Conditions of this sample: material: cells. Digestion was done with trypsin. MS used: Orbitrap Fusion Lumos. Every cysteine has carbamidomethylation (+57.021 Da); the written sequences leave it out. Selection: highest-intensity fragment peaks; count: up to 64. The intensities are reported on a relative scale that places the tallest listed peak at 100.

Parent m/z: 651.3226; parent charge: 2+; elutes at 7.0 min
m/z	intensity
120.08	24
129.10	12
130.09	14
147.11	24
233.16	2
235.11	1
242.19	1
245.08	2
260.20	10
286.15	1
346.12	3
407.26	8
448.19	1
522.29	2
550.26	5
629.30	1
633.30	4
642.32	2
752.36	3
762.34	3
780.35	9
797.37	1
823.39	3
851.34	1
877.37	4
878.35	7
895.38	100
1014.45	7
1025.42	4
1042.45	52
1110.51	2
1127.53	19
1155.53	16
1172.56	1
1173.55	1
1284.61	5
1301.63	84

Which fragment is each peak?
{"y1 +K": 147.11, "y2 +I": 260.20, "y3 +F": 407.26, "y4 +D": 522.29, "b2 +RE": 286.15, "b4 +TY": 550.26, "b6 +TE": 780.35, "b7 +D": 895.38, "b7^2+": 448.19, "b8 +F": 1042.45, "b9 +I": 1155.53, "y1-H2O": 129.10, "y1-NH3": 130.09, "y2-H2O": 242.19, "y9-H2O": 1127.53, "b5-H2O": 633.30, "b6-H2O": 762.34, "b7-H2O": 877.37, "b7-NH3": 878.35, "b8-NH3": 1025.42, "a6": 752.36, "a8": 1014.45, "p-H2O^2+": 642.32, "p": 1301.63, "int(ED)": 245.08, "int(TED)": 346.12, "immonium F": 120.08}

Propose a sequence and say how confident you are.
RETYTEDFIK
Probability: 99%

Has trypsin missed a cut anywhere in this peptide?
The chain stayed uncut after R1, which makes 1.

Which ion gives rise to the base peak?
m/z 895.38 represents b7, namely the first 7 residues (RETYTED), charge 1+.

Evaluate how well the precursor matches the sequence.
The m/z calculates to 651.3222, so the error is +0.5 ppm.